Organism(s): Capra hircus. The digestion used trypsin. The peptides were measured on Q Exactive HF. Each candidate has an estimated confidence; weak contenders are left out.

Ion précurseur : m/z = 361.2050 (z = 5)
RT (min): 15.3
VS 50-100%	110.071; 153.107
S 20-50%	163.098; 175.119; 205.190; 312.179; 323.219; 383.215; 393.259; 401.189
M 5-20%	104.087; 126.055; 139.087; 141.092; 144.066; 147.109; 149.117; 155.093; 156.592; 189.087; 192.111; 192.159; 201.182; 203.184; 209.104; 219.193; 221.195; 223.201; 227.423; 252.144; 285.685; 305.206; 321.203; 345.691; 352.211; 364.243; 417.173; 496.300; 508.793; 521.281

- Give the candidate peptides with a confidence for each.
  1. [iTRAQ8plex]-DTHK[iTRAQ8plex]SEIAHR, secure

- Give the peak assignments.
  110.071: Imm-H, 156.592: y2++, 175.119: y1, 192.111: y3++, 312.179: y2, 383.215: y3, 496.300: y4